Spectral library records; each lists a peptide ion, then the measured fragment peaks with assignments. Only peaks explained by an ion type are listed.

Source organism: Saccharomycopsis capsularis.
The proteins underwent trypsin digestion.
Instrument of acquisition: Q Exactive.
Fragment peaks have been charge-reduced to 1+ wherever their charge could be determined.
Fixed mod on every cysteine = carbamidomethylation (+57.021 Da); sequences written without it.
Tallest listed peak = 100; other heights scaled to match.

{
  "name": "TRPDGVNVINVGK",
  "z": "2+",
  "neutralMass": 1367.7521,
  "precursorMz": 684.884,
  "mz": [1368.7546,839.4339,129.1020,204.1337,740.3627,470.2352,1066.5529,186.1232,147.1123,417.2432,303.2017,370.6860,130.0861,241.1278,258.1555,952.5164],
  "relInt": [100,39,35,34,20,19,16,16,14,12,12,9,9,9,6,4],
  "label": ["parent","b8","y1-H2O","y2","b7","b4","b10","y2-H2O","y1","y4","y3","b7²⁺","y1-NH3","b2-NH3","b2","b9"]
}
Assignment confidence: 0.99

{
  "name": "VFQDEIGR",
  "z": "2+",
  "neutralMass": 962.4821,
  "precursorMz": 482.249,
  "mz": [120.0802,219.1478,717.3463,589.2891,700.3218,699.3362,474.2633,345.2220,864.4120,232.1387,101.0707,175.1177,247.1421,215.1378,276.1313,215.1133,102.0546,158.0913,243.1319,245.0738,456.2521,244.0909,227.0645,373.1331],
  "relInt": [100,53,47,38,26,24,20,16,16,14,12,11,10,10,6,5,5,4,4,4,3,3,3,3],
  "label": ["imm(F)","a2","y6","y5","y6-NH3","y6-H2O","y4","y3","y7","y2","imm(Q)","y1","b2","internal EI-CO","internal FQ","y2-NH3","imm(E)","y1-NH3","internal EI","internal DE","y4-H2O","internal QD","internal DE-H2O","internal QDE"]
}
Assignment confidence: 0.99

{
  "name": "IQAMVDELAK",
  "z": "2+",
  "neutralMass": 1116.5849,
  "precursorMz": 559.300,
  "mz": [876.4434,242.1486,129.1018,147.1120,986.4922,130.0858,225.1225,805.4048,331.2316,218.1493,313.1862,575.3021,674.3687,460.2762,358.1600,987.4703,104.0527,344.1440],
  "relInt": [100,72,71,57,39,34,34,30,28,27,26,25,22,20,15,14,14,14],
  "label": ["y8","b2","y1-H2O","y1","y9-H2O","y1-NH3","b2-NH3","y7","y3","y2","b3","y5","y6","y4","internal DEL","y9-NH3","imm(M)","internal VDE"]
}
Assignment confidence: 0.99

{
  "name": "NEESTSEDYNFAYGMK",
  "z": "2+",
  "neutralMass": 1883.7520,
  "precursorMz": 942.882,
  "mz": [244.0919,373.1332,216.0968,335.1731,498.2370,226.0811,199.0704,102.0551,569.2719,147.1123,227.0652,830.3752,993.4409,716.3456,356.1064,1108.4604,314.0966,136.0753,129.1014,130.0857,1324.5404,278.1533,217.0810,442.1560,355.1244,1237.5063,332.1084],
  "relInt": [100,63,57,46,38,37,32,29,28,26,22,19,19,18,18,18,16,14,13,13,12,9,9,9,8,7,7],
  "label": ["b2","b3","a2","y3","y4","b2-H2O","internal ES-H2O","imm(E)","y5","y1","b2-NH3","y7","y8","y6","b3-NH3","y9","internal SED-H2O","imm(Y)","y1-H2O","y1-NH3","y11","y2","internal ES","b4-H2O","b3-H2O","y10","internal SED"]
}
Assignment confidence: 0.99